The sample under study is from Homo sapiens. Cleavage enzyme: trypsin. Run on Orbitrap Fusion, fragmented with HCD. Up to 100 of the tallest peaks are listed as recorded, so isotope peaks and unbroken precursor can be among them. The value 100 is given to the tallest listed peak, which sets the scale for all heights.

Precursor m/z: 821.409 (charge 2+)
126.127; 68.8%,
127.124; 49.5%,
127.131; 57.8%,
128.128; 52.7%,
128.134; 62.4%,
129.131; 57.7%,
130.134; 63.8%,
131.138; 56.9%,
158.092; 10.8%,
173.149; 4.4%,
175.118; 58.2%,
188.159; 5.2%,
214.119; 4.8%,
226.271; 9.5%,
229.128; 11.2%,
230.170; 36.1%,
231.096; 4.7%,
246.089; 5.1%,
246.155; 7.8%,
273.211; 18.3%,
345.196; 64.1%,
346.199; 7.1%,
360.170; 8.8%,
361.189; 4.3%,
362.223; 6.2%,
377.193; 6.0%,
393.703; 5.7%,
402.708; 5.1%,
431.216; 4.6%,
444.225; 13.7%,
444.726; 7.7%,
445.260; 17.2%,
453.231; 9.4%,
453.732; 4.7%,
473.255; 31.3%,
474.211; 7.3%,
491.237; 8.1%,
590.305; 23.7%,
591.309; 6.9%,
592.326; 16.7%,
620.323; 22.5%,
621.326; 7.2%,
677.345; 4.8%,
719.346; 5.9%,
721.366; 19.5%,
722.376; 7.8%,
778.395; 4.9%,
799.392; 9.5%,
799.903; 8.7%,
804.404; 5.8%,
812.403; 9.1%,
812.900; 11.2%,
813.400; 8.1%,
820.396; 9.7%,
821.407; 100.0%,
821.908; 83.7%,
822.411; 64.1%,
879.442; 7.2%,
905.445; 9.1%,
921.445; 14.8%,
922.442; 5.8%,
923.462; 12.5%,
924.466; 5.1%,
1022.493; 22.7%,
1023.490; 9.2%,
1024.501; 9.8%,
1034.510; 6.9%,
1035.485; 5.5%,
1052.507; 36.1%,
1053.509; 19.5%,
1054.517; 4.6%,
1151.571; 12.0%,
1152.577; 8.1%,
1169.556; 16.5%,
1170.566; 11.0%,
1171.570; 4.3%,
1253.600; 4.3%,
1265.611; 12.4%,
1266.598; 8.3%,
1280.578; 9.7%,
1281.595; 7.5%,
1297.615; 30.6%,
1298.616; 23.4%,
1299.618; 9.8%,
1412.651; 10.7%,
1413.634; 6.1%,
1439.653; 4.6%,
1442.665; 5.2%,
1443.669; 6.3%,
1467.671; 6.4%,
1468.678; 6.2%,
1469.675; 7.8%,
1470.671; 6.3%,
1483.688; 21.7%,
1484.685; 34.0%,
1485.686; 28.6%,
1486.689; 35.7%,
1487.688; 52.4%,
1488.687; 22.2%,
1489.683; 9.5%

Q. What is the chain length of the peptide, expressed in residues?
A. 12 amino acid residues.

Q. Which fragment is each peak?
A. {"175.118": "y1 +R", "246.155": "y2 +A", "377.193": "y3 +M", "491.237": "y4 +N", "590.305": "y5 +V", "719.346": "y6 +E", "921.445": "y8 +TT", "1022.493": "y9 +T", "1169.556": "y10 +F", "1297.615": "y11 +Q", "345.196": "b1 +(tmt)-D", "473.255": "b2 +Q", "620.323": "b3 +F", "721.366": "b4 +T", "923.462": "b6 +TT", "1052.507": "b7 +E", "1151.571": "b8 +V", "1265.611": "b9 +N", "158.092": "y1-NH3", "229.128": "y2-NH3", "360.170": "y3-NH3", "474.211": "y4-NH3", "1280.578": "y11-NH3", "804.404": "b5-H2O", "905.445": "b6-H2O", "1035.485": "b7-NH3", "445.260": "a2", "592.326": "a3", "812.403": "parent-H2O(2+)", "812.900": "parent-NH3(2+)", "821.407": "parent(2+)", "214.119": "internal-VN", "231.096": "internal-TE", "246.089": "internal-NM", "230.170": "tag ion", "126.127": "reporter ion", "127.124": "reporter ion", "127.131": "reporter ion", "128.128": "reporter ion", "128.134": "reporter ion", "129.131": "reporter ion", "130.134": "reporter ion", "131.138": "reporter ion", "346.199": "b1+i", "591.309": "y5+i", "621.326": "b3+i", "722.376": "b4+i", "813.400": "parent-NH3(2+)+i", "821.908": "parent(2+)+i", "822.411": "parent(2+)+2i", "922.442": "y8+i", "924.466": "b6+i", "1023.490": "y9+i", "1024.501": "y9+2i", "1053.509": "b7+i", "1054.517": "b7+2i", "1152.577": "b8+i", "1170.566": "y10+i", "1171.570": "y10+2i", "1298.616": "y11+i", "1299.618": "y11+2i"}

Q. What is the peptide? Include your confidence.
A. (tmt)-DQFTTTEVNMAR
Confidence in the match: 99%

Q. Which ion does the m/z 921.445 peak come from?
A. m/z: 921.445 | Ion: y8 | Description: the last 8 residues (TTEVNMAR), charge 1+